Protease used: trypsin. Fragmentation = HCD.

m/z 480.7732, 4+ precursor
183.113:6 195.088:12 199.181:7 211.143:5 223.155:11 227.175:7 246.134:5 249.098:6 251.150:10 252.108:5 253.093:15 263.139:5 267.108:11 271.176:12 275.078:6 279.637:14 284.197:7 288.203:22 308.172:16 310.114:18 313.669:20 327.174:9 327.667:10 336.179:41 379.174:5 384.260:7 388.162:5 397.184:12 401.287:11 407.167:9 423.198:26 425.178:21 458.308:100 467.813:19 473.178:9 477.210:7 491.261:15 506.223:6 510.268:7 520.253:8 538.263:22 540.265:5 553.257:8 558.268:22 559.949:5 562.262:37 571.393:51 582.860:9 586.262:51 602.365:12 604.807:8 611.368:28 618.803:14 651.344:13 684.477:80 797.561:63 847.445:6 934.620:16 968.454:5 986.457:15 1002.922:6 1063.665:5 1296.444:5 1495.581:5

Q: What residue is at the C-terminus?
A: Residue: arginine (R).

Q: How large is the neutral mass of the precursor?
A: Neutral mass: 1919.064 Da; formula: (m/z − 1.00728) × 4.

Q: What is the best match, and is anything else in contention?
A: LGHDYIGTEHLLLGLIR (confidence 0.99)

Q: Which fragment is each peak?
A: y(2) (288.203); y(3) (401.287); y(4) (458.308); y(5) (571.393); y(6) (684.477); y(7) (797.561); y(8) (934.620); y(8)++ (467.813); y(9) (1063.665); y(10)++ (582.860); y(11)++ (611.368); b(3) (308.172); b(4) (423.198); b(5) (586.262); b(9) (986.457); b(10)++ (562.262); b(11)++ (618.803); y(2)-NH3 (271.176); y(3)-NH3 (384.260); y(11)-H2O++ (602.365); b(9)-H2O (968.454); b(10)-H2O++ (553.257); a(5) (558.268); int(GH) (195.088); int(LL-CO) (199.181); int(HL-CO) (223.155); int(LL) (227.175); int(EH-H2O) (249.098); int(HL) (251.150); int(HD) (253.093); int(EH) (267.108); int(LLG) (284.197); int(GHD) (310.114); int(GTEH) (425.178); int(GHDY) (473.178)

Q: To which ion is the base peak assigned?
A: The signal at m/z 458.308 corresponds to y(4), namely the last 4 residues (GLIR), charge 1+.

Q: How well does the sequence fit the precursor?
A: Calculated m/z: 480.7730; error: +0.4 ppm.